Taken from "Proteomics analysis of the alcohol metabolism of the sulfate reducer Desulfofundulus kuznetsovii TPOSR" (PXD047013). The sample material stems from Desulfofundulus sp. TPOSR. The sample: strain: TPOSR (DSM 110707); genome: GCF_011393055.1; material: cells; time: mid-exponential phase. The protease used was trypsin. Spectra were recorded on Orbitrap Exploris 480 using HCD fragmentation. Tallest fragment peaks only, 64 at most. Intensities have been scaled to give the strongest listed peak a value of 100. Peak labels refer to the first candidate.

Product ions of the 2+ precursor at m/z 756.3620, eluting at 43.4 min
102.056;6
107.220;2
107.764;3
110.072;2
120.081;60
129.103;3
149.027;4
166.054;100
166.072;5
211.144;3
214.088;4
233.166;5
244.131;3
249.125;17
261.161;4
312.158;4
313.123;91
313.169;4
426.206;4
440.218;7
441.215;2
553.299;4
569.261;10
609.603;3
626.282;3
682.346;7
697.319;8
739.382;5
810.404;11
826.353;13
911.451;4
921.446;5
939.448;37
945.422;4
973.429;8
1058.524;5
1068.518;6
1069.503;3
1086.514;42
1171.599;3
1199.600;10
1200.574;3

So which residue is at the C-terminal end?
Methionine (M)

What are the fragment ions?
{"y1": 166.054, "y2": 313.123, "y3": 426.206, "b2": 211.144, "b5": 553.299, "b6": 682.346, "b8": 810.404, "b9": 939.448, "b10": 1086.514, "b11": 1199.600, "y2-CH4SO": 249.125, "a9": 911.451, "a10": 1058.524, "a11": 1171.599, "FL-CO internal": 233.166, "FL internal": 261.161, "PVD internal": 312.158, "PVDQ internal": 440.218, "PVDQE internal": 569.261, "PVDQEG internal": 626.282, "imm E": 102.056, "imm F": 120.081}

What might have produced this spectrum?
IPVDQEGAEFLFM(ox) [very strong]

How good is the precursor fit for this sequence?
From the calculated m/z, 756.3580, an error of +5.3 ppm follows.